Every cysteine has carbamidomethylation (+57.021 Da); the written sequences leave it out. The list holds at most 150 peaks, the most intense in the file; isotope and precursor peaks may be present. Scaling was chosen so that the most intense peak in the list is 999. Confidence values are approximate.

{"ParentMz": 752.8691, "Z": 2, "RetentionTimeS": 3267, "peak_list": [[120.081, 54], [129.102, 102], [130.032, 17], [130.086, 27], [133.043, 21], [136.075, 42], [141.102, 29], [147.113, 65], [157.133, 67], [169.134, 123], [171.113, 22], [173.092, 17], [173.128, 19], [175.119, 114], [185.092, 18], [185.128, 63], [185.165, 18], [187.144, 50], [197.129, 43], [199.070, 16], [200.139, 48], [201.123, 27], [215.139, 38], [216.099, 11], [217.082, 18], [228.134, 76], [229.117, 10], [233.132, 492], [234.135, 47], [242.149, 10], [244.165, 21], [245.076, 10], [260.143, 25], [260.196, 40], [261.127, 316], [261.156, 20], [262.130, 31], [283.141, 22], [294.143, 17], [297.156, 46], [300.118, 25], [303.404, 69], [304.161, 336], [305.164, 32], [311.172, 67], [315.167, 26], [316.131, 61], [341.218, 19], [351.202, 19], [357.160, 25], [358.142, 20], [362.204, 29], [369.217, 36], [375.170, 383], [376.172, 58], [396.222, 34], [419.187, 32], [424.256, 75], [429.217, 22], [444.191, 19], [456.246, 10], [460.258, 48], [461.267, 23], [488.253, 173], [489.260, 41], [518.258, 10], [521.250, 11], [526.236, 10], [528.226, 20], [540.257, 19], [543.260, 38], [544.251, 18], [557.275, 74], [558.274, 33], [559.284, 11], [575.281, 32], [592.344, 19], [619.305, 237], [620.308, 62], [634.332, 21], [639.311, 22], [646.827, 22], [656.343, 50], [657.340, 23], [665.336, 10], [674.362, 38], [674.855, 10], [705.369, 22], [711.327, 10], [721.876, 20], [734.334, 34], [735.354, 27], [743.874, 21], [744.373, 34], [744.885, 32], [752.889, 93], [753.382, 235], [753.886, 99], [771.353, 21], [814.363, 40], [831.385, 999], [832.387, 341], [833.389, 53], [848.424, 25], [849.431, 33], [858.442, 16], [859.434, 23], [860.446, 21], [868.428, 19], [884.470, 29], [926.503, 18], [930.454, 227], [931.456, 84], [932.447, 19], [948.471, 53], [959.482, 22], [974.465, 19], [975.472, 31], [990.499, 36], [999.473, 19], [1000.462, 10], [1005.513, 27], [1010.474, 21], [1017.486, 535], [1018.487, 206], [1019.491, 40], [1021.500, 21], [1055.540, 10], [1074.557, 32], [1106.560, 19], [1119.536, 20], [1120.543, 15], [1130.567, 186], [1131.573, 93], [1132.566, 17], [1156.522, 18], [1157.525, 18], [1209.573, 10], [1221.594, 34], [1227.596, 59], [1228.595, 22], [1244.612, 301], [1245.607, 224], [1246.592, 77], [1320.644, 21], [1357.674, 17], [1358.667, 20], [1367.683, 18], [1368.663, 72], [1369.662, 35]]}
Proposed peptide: M(+15.99)INLSVPDTVDER [very high]
Modifications: oxidation on M1
Monoisotopic mass: 1503.7239 Da
Mass error: -0.2 ppm
Matched intensity: 69%
Cleavages seen: 11 of 12
Source protein: Plastin-3 (PLS3, A0A2B4SPX6)
Measured neutral mass: 1503.724 Da
Stretches of unproven order: M1-I2
Fragment assignments: y7+ (831.39), y9+ (1017.49), a2+ (233.13), b3+ (375.17), y7+ 13C (832.39), y2+ (304.16), b2+ (261.13), y11+ (1244.61), y5+ (619.31), y8+ (930.45), y11+ 13C (1245.61), y9+ 13C (1018.49), y10+ (1130.57), b4+ (488.25), y1+ (175.12), y10+ 13C (1131.57), y8+ 13C (931.46), internal IN (228.13), b4-CH4SO+ (424.26), b5-H2O+ (557.28), b3-CH4SO+ (311.17), y5+ 13C (620.31), y11-NH3+ (1227.60), b3+ 13C (376.17), y7+ 13C2 (833.39), b6-H2O+ (656.34), internal IN-CO (200.14), a4+ (460.26), a2+ 13C (234.14), internal NLS-H2O (297.16), b2-CH4SO+ (197.13), b4+ 13C (489.26), y9+ 13C2 (1019.49), y7-NH3+ (814.36), y6+ (734.33), b5-H2O+ 13C (558.27), b5+ (575.28), y2+ 13C (305.16), y3+ (419.19), b2+ 13C (262.13), internal LS (201.12), internal NLS (315.17), b3-H2O+ (357.16), y11-NH3+ 13C (1228.60), internal PDTVD (528.23), b3-NH3+ (358.14), b8-H2O+ (868.43), internal LS-CO (173.13), internal INL (341.22), y9-H2O+ (999.47), internal DT (217.08), internal DT-H2O (199.07), y9-NH3+ (1000.46), y4+ (518.26), internal DE (245.08)

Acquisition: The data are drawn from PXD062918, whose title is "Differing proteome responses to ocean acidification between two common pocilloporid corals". The sample originates from Stylophora pistillata. Conditions of this sample: material: whole body tissue; treatment: seawater pCO2 ~480 ppm (control); time: 62 days; medium: seawater at 28 C; method: Q Exactive HF, label-free. The proteins underwent trypsin digestion. Fragmentation type: HCD.